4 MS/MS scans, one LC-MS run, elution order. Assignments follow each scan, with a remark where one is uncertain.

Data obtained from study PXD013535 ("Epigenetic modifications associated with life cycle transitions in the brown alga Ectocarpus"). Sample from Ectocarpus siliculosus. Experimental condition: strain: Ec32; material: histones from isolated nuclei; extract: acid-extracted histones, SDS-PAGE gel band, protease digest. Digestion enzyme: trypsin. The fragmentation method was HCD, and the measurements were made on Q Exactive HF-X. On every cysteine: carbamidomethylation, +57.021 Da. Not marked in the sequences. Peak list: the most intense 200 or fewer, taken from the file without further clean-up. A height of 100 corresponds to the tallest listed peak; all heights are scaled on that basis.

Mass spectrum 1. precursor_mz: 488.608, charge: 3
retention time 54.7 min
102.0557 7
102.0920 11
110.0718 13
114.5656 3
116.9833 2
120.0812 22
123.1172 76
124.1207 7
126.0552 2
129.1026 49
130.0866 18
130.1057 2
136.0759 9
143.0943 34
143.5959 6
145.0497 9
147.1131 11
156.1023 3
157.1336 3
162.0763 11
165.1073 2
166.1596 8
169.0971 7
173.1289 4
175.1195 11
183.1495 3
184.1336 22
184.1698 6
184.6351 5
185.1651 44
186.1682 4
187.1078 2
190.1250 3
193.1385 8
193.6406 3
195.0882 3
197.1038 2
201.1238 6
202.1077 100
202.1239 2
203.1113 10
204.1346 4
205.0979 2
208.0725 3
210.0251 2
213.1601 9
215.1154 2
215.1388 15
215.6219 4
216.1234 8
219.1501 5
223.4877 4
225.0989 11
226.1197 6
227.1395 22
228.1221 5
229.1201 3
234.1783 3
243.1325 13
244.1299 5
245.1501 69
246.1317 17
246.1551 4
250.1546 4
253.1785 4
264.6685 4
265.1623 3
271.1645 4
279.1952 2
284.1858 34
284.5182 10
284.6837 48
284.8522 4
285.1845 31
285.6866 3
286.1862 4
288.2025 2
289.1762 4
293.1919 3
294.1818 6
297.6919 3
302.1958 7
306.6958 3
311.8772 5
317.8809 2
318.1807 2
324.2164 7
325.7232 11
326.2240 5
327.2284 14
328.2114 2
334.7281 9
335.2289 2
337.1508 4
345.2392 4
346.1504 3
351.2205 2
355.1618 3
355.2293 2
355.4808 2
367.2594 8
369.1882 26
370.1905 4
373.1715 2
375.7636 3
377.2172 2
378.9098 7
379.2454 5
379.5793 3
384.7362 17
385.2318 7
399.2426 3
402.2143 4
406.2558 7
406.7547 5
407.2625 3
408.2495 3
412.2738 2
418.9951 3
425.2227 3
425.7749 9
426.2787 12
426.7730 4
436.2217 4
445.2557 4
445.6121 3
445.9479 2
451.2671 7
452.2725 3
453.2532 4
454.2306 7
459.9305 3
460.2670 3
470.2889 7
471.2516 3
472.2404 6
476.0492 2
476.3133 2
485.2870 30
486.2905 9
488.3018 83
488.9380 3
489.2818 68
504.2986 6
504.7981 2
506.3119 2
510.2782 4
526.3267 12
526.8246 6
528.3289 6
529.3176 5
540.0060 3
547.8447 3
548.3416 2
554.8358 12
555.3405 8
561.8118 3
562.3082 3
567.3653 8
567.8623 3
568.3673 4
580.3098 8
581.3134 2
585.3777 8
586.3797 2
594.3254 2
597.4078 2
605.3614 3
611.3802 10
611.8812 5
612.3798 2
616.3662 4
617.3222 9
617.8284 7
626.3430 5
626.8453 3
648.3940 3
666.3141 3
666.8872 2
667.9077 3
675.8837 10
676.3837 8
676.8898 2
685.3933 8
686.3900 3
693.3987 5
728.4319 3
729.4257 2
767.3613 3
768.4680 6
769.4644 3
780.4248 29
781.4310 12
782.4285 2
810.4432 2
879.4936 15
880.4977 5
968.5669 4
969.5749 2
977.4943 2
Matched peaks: imm. E at 102.0557 | imm. Y at 136.0759 | y1 at 175.1195 | a2 at 185.1651 | a2 isotope at 186.1682 | b2 at 213.1601 | y2 at 288.2025 | y3 at 451.2671 | y3 isotope at 452.2725 | y8++ at 504.2986 | y8++ isotope at 504.7981 | y9++ at 561.8118 | y9++ isotope at 562.3082 | y4 at 580.3098 | y4 isotope at 581.3134 | y10-H2O++ at 617.3222 | y10-H2O++ isotope at 617.8284 | y5 at 693.3987 | y6 at 780.4248 | y6 isotope at 781.4310 | y6 2nd isotope at 782.4285 | y7 at 879.4936 | y7 isotope at 880.4977
Peptide: LVEDKVSLEYLR
Confidence: probable, 90%
Calculated monoisotopic mass: 1462.8031 Da | Share of listed intensity explained: 12% | From protein: ATP-dependent Clp protease ATP-binding subunit clpA homolog (clpC, D1J7B8) | Species: Ectocarpus siliculosus | Precursor neutral mass: 1462.802 Da | Order not shown by the fragments: L1-V2

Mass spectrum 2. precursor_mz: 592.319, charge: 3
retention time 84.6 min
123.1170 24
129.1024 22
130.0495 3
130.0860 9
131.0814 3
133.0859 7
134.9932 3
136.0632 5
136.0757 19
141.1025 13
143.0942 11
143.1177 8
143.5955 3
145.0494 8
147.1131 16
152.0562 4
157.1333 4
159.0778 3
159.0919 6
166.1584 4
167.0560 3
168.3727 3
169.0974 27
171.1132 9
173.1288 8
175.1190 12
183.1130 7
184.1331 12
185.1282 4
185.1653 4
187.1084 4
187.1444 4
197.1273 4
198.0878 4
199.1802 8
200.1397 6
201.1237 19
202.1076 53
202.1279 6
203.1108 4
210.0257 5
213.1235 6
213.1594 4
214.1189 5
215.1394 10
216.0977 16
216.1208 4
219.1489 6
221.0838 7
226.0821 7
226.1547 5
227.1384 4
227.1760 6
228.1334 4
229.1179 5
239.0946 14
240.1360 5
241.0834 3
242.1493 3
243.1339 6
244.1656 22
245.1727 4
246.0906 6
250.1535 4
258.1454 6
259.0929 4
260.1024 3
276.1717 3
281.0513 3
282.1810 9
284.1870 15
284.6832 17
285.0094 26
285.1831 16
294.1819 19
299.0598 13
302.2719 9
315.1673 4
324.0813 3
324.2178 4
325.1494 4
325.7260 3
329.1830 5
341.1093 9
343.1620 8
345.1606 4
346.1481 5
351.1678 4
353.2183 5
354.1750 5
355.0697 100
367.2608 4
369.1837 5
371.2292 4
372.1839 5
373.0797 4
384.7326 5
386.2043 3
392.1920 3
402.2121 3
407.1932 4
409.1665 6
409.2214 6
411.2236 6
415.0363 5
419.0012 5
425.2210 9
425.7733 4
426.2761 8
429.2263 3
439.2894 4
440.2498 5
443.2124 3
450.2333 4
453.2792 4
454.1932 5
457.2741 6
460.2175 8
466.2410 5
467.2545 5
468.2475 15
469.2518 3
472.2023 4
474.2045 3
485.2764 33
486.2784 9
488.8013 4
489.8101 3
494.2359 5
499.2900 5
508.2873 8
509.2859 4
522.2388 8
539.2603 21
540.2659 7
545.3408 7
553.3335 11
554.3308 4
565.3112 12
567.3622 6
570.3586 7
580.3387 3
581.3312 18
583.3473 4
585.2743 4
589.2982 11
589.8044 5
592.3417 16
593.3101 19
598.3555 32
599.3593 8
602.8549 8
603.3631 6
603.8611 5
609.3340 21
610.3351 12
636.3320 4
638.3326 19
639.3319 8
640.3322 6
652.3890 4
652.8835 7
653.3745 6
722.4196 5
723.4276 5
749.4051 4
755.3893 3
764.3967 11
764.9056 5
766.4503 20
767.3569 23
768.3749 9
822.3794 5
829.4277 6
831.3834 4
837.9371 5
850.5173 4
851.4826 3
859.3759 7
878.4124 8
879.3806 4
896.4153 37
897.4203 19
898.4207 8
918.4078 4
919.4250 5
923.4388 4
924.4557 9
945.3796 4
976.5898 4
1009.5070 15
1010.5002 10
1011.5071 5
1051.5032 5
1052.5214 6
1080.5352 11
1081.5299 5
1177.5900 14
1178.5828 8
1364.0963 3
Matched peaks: y1-H2O at 129.1024 | y1-NH3 at 130.0860 | a2 at 143.1177 | y1 at 147.1131 | b2 at 171.1132 | int(GVT-H2O) at 240.1360 | int(GVT) at 258.1454 | y2-H2O at 276.1717 | int(IPA) at 282.1810 | y2 at 294.1819 | int(VTN) at 315.1673 | int(EVN-H2O) at 325.1494 | int(TNI) at 329.1830 | int(EVN) at 343.1620 | int(VNM) at 345.1606 | b4-H2O at 353.2183 | b4 at 371.2292 | int(PAIE) at 411.2236 | y3 at 425.2210 | int(AIEE) at 443.2124 | a5 at 457.2741 | b5-H2O at 467.2545 | b5-NH3 at 468.2475 | b5-NH3 isotope at 469.2518 | int(EEVN) at 472.2023 | int(EVNM) at 474.2045 | b5 at 485.2764 | b5 isotope at 486.2784 | y4-NH3 at 522.2388 | y4 at 539.2603 | int(PAIEE) at 540.2659 | a6 at 570.3586 | b6-H2O at 580.3387 | b6-NH3 at 581.3312 | y10++ at 589.2982 | y10++ isotope at 589.8044 | b6 at 598.3555 | b6 isotope at 599.3593 | y5 at 638.3326 | int(PAIEEV) at 639.3319 | int(PAIEEV) isotope at 640.3322 | b8-NH3 at 749.4051 | b8 at 766.4503 | y7-H2O at 878.4124 | y7-NH3 at 879.3806 | y7 at 896.4153 | y7 isotope at 897.4203 | y7 2nd isotope at 898.4207 | y8 at 1009.5070 | y9 at 1080.5352 | y9 isotope at 1081.5299 | y10 at 1177.5900
Peptide: IGVTNIPAIEEVNMFK
Confidence: secure, 99%
Calculated monoisotopic mass: 1773.9335 Da | Share of listed intensity explained: 32% | From protein: Nascent polypeptide-associated complex subunit beta (Esi_0063_0123, D7G5C4) | Species: Ectocarpus siliculosus | Precursor neutral mass: 1773.935 Da | Order not shown by the fragments: I1-G2, V3-T4
Probable co-eluting peptide: VFYRDIEQLTVYAR/3 at m/z 591.65, with y1 at 175.1190 | y3 at 409.2214 | y4 at 508.2873 | y5 at 609.3340 | y6 at 722.4196

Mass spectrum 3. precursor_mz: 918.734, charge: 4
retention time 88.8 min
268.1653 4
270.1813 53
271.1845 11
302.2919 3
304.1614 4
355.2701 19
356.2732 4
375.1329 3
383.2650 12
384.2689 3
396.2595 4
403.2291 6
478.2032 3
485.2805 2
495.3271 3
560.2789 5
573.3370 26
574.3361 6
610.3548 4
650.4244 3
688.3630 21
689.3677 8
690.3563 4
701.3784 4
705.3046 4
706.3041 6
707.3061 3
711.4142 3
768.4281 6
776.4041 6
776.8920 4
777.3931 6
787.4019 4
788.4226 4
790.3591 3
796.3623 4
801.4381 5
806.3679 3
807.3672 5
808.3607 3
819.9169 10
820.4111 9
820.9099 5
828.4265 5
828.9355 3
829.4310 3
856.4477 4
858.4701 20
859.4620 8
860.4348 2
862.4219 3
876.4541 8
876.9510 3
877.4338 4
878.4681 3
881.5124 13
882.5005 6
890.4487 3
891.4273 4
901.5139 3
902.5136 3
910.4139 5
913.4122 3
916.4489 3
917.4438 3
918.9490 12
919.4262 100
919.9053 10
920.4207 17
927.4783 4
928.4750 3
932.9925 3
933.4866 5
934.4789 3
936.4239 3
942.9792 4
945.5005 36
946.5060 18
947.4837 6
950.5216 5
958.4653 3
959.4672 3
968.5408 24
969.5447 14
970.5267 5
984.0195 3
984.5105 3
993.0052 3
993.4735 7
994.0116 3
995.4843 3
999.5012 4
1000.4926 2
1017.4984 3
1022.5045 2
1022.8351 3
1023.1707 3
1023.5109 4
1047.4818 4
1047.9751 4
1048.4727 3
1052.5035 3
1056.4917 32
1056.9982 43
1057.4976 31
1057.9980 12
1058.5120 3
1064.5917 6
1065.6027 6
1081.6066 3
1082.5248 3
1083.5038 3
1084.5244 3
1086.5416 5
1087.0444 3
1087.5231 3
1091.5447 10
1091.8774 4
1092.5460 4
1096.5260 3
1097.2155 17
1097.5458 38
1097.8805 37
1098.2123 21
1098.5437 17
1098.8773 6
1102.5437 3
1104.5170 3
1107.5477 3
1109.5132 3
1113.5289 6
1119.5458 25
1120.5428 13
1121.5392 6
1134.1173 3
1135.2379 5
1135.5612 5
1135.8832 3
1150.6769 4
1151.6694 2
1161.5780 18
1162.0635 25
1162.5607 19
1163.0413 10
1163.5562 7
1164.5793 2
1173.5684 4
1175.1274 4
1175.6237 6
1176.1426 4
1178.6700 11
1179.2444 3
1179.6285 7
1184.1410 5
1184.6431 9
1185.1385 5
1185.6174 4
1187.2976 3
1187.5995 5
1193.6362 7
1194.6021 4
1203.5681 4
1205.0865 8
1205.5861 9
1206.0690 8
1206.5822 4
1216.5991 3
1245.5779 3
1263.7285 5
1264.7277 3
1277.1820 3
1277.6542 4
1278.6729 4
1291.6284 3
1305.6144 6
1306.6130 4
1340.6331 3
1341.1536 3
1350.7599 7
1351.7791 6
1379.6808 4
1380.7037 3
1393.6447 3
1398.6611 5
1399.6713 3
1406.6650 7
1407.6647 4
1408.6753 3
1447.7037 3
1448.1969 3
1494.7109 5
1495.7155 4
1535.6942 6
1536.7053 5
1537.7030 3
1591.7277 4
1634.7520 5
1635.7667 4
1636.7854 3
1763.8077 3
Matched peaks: int(IPG) at 268.1653 | b3 at 270.1813 | b3 isotope at 271.1845 | y2 at 304.1614 | a4 at 355.2701 | a4 isotope at 356.2732 | b4 at 383.2650 | b4 isotope at 384.2689 | int(PGIK) at 396.2595 | y3 at 403.2291 | int(PGGHE) at 478.2032 | int(PGIKV) at 495.3271 | y5 at 573.3370 | y5 isotope at 574.3361 | int(PGIKVD) at 610.3548 | b7 at 650.4244 | y6 at 688.3630 | y6 isotope at 689.3677 | y7 at 801.4381 | y8 at 858.4701 | y24+++ at 860.4348 | y9-H2O at 927.4783 | y9-H2O isotope at 928.4750 | y9 at 945.5005 | y9 isotope at 946.5060 | y19-H2O++ at 1047.4818 | y19-H2O++ isotope at 1047.9751 | y19-H2O++ 2nd isotope at 1048.4727 | y19++ at 1056.4917 | y19++ isotope at 1056.9982 | y19++ 2nd isotope at 1057.4976 | y19++ 3rd isotope at 1057.9980 | y10-H2O at 1087.5231 | y31+++ at 1097.2155 | y31+++ isotope at 1097.5458 | y31+++ 2nd isotope at 1097.8805 | y31+++ 3rd isotope at 1098.2123 | y20-NH3++ at 1104.5170 | b12 at 1150.6769 | y21++ at 1161.5780 | y22++ at 1205.0865 | y22++ isotope at 1205.5861 | y11 at 1291.6284 | y25++ at 1340.6331 | y27++ at 1447.7037 | y27++ isotope at 1448.1969 | y13 at 1535.6942 | y13 isotope at 1536.7053 | y13 2nd isotope at 1537.7030 | y14 at 1634.7520 | y14 isotope at 1635.7667 | y15 at 1763.8077
Peptide: IGVIPGIKVDTGLSPLPGGHEVE[Methyl]TWCSGLDGLVER
Confidence: favoured, 65%
Close rivals: IGVIPGIKVDTGLSPLPGGHE[Methyl]VETWCSGLDGLVER [outside chance, 15%]; IGVIPGIKVDTGLSPLPGGHEVETWCSGLD[Methyl]GLVER [outside chance, 5%]; none of these [outside chance, 15%]
From protein: Fructose-bisphosphate aldolase (FBA1, D7FNZ9) | Species: Ectocarpus siliculosus | Precursor neutral mass: 3670.907 Da

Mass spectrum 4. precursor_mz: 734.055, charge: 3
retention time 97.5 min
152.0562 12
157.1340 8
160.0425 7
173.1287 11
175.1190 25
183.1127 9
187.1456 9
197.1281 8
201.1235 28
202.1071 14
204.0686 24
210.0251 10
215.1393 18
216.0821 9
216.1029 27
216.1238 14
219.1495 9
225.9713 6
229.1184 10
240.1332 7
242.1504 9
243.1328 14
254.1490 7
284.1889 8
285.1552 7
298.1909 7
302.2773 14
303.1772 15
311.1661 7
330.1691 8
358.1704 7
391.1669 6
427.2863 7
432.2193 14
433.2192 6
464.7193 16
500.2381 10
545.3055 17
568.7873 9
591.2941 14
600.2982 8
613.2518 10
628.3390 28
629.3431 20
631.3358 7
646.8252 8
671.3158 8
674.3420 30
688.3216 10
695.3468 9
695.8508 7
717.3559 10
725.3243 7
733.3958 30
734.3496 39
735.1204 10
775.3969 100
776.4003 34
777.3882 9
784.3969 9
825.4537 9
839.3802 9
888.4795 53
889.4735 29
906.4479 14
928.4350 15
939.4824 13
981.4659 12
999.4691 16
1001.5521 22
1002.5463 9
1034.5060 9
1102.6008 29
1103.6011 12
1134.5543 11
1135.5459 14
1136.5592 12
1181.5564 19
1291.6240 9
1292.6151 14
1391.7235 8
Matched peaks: int(VT-CO) at 173.1287 | y1 at 175.1190 | int(VT-H2O) at 183.1127 | int(VT) at 201.1235 | a2 at 215.1393 | int(AAV) at 242.1504 | b2 at 243.1328 | int(AAAA) at 285.1552 | y2 at 303.1772 | b3 at 330.1691 | y3 at 432.2193 | y3 isotope at 433.2192 | int(ELEQ) at 500.2381 | y4 at 545.3055 | y11-NH3++ at 628.3390 | y5 at 674.3420 | y6 at 775.3969 | y6 isotope at 776.4003 | b9-H2O at 839.3802 | y7 at 888.4795 | b10 at 928.4350 | b11-H2O at 981.4659 | b11 at 999.4691 | y8 at 1001.5521 | y9 at 1102.6008 | y9 isotope at 1103.6011 | b13-H2O at 1181.5564
Peptide: LESAQGEAAAAVTLITELEQR
Confidence: secure, 99%
Calculated monoisotopic mass: 2199.1383 Da | Share of listed intensity explained: 47% | From protein: Uncharacterized protein (Esi_0027_0136, D7FUG1) | Species: Ectocarpus siliculosus | Precursor neutral mass: 2199.143 Da | Order not shown by the fragments: L1-E2, A4-A10